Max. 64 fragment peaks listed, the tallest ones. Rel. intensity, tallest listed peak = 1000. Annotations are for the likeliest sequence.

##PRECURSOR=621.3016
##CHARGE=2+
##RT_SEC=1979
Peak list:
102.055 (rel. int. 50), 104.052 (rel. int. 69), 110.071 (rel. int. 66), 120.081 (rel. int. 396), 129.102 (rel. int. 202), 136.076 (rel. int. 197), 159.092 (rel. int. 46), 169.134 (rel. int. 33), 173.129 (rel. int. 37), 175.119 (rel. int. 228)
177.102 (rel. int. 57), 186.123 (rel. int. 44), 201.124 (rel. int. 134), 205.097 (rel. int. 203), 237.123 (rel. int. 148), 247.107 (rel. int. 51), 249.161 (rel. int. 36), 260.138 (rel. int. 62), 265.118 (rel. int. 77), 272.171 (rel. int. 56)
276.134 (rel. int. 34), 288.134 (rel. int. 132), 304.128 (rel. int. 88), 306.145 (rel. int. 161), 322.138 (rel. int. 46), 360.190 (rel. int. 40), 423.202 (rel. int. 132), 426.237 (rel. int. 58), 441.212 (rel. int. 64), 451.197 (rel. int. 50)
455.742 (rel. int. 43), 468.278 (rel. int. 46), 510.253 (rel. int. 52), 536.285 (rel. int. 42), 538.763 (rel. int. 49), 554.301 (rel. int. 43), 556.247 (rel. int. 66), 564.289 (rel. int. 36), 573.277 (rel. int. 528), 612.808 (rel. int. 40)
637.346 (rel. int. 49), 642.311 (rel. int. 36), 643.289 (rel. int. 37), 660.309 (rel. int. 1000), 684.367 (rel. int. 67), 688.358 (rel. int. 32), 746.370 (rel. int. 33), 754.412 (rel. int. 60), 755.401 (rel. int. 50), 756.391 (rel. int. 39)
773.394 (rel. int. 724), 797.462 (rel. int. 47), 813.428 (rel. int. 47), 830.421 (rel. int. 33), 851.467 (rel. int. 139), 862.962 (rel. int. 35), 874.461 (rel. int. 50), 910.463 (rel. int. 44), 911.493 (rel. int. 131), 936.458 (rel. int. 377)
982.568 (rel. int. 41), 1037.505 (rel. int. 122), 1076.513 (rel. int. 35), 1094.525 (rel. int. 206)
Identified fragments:
y1 +R: 175.119
y4 +PWD: 573.277
y5 +S: 660.309
y6 +L: 773.394
y7 +Y: 936.458
y8 +T: 1037.505
y9 +G: 1094.525
b2 +FG: 205.097
b3 +T: 306.145
y4-NH3: 556.247
y5-NH3: 643.289
y8-H2O^2: 510.253
y9-H2O: 1076.513
y9-H2O^2: 538.763
b3-H2O: 288.134
b4-H2O: 451.197
a2: 177.102
internal LS-CO: 173.129
internal LS: 201.124
internal TY-CO: 237.123
internal TY-H2O: 247.107
internal TY: 265.118
internal GTY-H2O: 304.128
internal GTY: 322.138
F immonium: 120.081
Y immonium: 136.076
W immonium: 159.092
Peptide: FGTYLSPWDR (confident, 99%)
Modifications: none
Precursor mass error: +0.8 ppm
Share of listed intensity explained: 71%
Bonds covered: 7 of 9
Species: Akkermansia muciniphila
Probably mixed in: ELREVGINVPPVTFYK, charge 3, m/z 621.01; its peaks: b6 684.367, y6 754.412, y7 851.467, b8 911.493

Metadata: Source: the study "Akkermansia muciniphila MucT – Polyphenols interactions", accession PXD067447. organism=Akkermansia muciniphila ATCC BAA-835. Sample conditions: strain: MucT (ATCC BAA-835); material: cells; medium: basal medium; treatment: vehicle control; time: 21 h. Enzymatic digestion was performed using trypsin. Fragment spectra were generated by HCD and measured on Orbitrap Exploris 480.